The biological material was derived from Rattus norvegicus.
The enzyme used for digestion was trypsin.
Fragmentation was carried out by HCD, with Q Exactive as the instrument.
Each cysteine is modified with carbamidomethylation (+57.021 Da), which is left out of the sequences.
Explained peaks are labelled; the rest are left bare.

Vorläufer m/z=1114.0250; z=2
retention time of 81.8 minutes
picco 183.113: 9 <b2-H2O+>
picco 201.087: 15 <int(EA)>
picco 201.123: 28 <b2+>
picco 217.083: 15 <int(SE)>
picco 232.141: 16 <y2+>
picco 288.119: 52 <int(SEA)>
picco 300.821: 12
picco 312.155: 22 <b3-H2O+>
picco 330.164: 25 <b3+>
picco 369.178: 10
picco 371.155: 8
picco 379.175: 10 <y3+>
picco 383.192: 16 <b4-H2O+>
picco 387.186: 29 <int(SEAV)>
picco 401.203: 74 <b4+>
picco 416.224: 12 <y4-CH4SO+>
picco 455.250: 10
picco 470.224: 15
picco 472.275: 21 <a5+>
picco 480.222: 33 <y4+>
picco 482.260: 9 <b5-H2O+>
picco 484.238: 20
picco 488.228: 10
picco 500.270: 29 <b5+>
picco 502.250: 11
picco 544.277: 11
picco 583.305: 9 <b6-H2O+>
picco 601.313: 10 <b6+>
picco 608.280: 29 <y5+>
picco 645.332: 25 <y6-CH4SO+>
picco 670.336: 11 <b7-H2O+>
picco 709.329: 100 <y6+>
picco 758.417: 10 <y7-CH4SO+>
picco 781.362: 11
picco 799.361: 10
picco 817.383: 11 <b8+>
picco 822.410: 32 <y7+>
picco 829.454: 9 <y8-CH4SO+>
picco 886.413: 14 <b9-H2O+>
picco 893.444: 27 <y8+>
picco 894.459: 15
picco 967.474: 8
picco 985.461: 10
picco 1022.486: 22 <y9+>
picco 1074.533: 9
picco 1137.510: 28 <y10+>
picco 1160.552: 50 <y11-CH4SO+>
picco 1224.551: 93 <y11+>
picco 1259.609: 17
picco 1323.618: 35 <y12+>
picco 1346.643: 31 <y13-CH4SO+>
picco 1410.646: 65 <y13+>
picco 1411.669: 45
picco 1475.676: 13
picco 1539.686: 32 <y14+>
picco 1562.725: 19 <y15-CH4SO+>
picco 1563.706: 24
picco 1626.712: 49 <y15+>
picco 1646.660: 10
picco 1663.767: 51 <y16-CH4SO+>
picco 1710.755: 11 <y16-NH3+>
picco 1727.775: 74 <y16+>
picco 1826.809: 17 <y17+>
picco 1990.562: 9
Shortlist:
1) LSEAVTSESVSDEAITQTM[Oxidation]GR	confident
Mass error: +1.5 ppm | Intensity explained: 82% | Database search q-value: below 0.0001 | Taxon: Rattus norvegicus | Order taken from the database: L1-S2, G20-R21